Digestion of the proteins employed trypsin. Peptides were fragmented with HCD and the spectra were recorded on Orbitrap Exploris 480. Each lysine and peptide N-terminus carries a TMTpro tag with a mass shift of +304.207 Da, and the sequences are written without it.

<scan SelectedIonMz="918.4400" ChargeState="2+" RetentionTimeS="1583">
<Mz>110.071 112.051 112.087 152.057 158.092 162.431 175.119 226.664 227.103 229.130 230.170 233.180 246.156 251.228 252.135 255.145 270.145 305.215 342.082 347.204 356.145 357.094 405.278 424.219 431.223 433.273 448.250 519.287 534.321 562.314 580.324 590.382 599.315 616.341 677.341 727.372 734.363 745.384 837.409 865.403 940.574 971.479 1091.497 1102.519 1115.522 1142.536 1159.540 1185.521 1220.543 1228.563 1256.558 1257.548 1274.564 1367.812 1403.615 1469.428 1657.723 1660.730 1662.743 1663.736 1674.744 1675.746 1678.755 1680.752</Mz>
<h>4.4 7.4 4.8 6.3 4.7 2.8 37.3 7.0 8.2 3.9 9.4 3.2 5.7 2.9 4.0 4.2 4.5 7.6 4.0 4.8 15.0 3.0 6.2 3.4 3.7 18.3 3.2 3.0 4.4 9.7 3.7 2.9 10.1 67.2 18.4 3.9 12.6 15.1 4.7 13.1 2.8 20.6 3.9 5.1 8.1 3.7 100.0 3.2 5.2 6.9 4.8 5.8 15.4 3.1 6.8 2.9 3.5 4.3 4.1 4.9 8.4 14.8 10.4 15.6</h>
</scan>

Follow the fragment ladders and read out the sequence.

At charge 2+, a precursor m/z of 918.4400 gives a neutral mass of 1834.865 Da.

Beginning at water plus a proton (19.018), read the y ions from the C-terminus:
y1 175.119: +156.101 = R
y2 246.156: +71.037 = A
y3 347.204: +101.048 = T
y4 448.250: +101.046 = T
y5 519.287: +71.037 = A
y6 616.341: +97.054 = P
y7 745.384: +129.043 = E
y9 971.479: +226.095 = a mass that would fit E + P
y10 1102.519: +131.040 = M
y11 1159.540: +57.021 = G
y12 1274.564: +115.024 = tentatively D
y13 1403.615: +129.051 = E
Between the last y ion and the whole peptide (MH+): 432.26 = Q with the terminal +304.21

The b ladder begins at 1.007 (a proton) and is read from the N-terminus:
b1 433.273: +432.266 = Q with the terminal +304.21
b2 562.314: +129.041 = E
b3 677.341: +115.027 = tentatively D
b4 734.363: +57.022 = G
b5 865.403: +131.040 = M
b7 1091.497: +226.094 = a mass that would fit E + P
b8 1220.543: +129.046 = E

Sequence with mass gaps: QE<gap 115.027>GM<gap 226.094>EPATTAR.

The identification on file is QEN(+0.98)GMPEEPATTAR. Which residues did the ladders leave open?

N(+0.98) weighs 115.027, for the gap of 115.027.
PE weighs 226.095, for the gap of 226.094.
Calculated mass 1834.869 Da; observed 1834.865 Da.

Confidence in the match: very high, 99%
Labelled peaks: 1159.540 (y11+) | 616.341 (y6+) | 175.119 (y1+) | 971.479 (y9+) | 677.341 (b3+) | 433.273 (b1+) | 1274.564 (y12+) | 745.384 (y7+) | 356.145 (int(PEE)) | 865.403 (b5+) | 734.363 (b4+) | 599.315 (y6-NH3+) | 562.314 (b2+) | 227.103 (int(PE)) | 305.215 (intact tag) | 1403.615 (y13+) | 405.278 (a1+) | 1257.548 (y12-NH3+) | 246.156 (y2+) | 1220.543 (b8+) | 1102.519 (y10+) | 112.087 (immonium R-NH3) | 347.204 (y3+) | 1256.558 (y12-H2O+) | 158.092 (y1-NH3+) | 837.409 (a5+) | 270.145 (int(PAT)) | 534.321 (a2+) | 252.135 (int(PAT-H2O)) | 727.372 (y7-H2O+) | 1091.497 (b7+) | 229.130 (y2-NH3+) | 431.223 (y4-NH3+) | 448.250 (y4+) | 519.287 (y5+)